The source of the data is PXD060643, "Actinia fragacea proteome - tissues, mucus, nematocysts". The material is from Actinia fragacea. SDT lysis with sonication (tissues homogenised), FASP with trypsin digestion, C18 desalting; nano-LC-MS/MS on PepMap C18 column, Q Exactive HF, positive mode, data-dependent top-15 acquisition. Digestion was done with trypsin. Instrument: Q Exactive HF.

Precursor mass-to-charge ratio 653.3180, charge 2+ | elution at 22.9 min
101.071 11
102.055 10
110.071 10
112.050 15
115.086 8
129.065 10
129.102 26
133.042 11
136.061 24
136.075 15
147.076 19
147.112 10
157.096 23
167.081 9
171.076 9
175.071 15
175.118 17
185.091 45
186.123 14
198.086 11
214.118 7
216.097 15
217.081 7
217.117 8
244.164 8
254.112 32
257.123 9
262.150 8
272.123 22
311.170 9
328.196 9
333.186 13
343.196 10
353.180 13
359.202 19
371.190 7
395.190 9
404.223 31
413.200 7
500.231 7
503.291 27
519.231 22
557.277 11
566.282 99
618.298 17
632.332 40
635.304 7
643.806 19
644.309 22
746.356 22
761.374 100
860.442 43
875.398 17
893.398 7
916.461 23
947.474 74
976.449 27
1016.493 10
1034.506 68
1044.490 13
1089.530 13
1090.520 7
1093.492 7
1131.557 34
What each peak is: 761.37 is y7+, 566.28 is y11++, 947.47 is y9+, 1034.51 is y10+, 185.09 is int(SP), 860.44 is y8+, 632.33 is y6+, 1131.56 is y11+, 254.11 is b3-H2O+, 404.22 is y4+, 503.29 is y5+, 157.10 is int(SP-CO), 272.12 is b3+, 644.31 is precursor-H2O++, 147.08 is a2+, 175.12 is y1+, 175.07 is b2+, 333.19 is y3+, 557.28 is y11-H2O++, 102.06 is immonium E, 1016.49 is y10-H2O+, 167.08 is int(SP-H2O), 262.15 is y2+, 500.23 is int(PSSVE), 371.19 is int(PSSV)
Suggested sequence: SSPSSVEEVAASR
Confidence: confident
Modifications: none | Chemical formula: C52H88N16O23 | Precursor mass error: +0.5 ppm | Cleavages seen: 11 of 12 | From protein: Metalloendopeptidase (LOC116290089, A0A6P8HBG8) | Measured neutral mass: 1304.621 Da